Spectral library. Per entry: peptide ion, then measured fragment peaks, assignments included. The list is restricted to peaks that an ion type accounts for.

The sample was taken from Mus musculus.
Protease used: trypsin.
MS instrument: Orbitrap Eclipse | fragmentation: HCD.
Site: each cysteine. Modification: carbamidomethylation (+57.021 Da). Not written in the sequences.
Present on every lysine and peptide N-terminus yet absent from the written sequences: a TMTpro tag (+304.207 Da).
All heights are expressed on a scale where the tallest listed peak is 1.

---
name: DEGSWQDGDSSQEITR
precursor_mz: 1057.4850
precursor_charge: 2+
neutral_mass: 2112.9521
productMz: [175.119,276.167,389.251,420.242,549.284,606.306,665.342,693.337,733.384,802.406,820.416,851.421,879.418,992.464,1007.476,1048.477,1107.492,1122.502,1235.549,1294.550,1421.628,1508.660,1565.682,1676.712,1694.727]
relInt: [0.120,0.049,0.095,0.249,0.140,0.072,0.050,0.185,0.060,0.048,0.908,0.053,0.109,1.000,0.151,0.182,0.155,0.277,0.115,0.213,0.105,0.084,0.223,0.080,0.387]
ann: ["y1","y2","y3","b1","b2","b3","a4","b4","y6","y7-H2O","y7","a5","b5","y9","b6","parent-H2O(2+)","y10","b7","y11","b9","y12","y13","y14","y15-H2O","y15"]
Posterior probability: 99%

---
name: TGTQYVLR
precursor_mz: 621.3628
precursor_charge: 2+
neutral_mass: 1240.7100
productMz: [136.076,158.092,175.119,271.176,305.215,406.262,546.321,550.335,564.331,612.357,692.390,827.458,836.462,855.453,954.520]
relInt: [0.408,0.119,0.839,0.233,0.168,0.188,0.124,0.110,0.214,0.197,1.000,0.182,0.328,0.891,0.535]
ann: ["imm(Y)","y1-NH3","y1","y2-NH3","whole tag","b1","b3-H2O","y4","b3","parent-H2O(2+)","b4","a5","y7","b5","b6"]
Posterior probability: 99%